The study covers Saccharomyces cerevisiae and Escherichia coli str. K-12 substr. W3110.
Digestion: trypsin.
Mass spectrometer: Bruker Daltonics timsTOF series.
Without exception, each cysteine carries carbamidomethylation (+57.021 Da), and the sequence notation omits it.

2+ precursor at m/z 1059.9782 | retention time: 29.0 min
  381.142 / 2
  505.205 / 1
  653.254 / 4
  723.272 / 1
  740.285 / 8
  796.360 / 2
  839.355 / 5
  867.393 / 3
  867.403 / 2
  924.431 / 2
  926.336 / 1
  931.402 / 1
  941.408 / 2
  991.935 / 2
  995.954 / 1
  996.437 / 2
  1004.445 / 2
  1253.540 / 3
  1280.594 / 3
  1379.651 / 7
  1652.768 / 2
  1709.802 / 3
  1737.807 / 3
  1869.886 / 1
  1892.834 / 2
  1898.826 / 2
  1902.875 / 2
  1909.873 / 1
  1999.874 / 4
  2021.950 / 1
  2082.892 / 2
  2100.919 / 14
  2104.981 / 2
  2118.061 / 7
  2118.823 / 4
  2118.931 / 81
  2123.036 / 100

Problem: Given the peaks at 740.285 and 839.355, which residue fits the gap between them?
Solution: The interval measures 99.070 and matches valine (V), residue mass 99.068.

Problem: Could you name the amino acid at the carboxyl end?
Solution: It is threonine (T).

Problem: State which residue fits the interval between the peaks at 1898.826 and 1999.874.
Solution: The residue mass of threonine (T) is 101.048, which matches the gap of 101.048.

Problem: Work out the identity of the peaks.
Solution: {"381.142": "y3 +CTT", "653.254": "y6 +NAS", "740.285": "y7 +S", "839.355": "y8 +V", "995.954": "y18(2+)", "505.205": "b5", "796.360": "b7 +KY", "867.403": "b8 +A", "924.431": "b9 +G", "1280.594": "b12 +QDI", "1379.651": "b13 +V", "1898.826": "b18", "1999.874": "b19 +T", "723.272": "y7-NH3", "941.408": "b18-NH3(2+)", "991.935": "b19-NH3(2+)", "2118.931": "precursor"}

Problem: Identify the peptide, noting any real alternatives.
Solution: GANFDKYAGQDIVSNASCTT
Chance of being right: 99%

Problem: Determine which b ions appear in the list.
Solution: b5, b7, b8, b9, b12, b13, b18 and b19.

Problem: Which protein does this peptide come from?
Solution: Glyceraldehyde-3-phosphate dehydrogenase A (gapA, P0A9B4, Escherichia coli), residues 133 to 152.

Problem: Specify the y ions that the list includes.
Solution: y3, y6, y7, y8 and y18.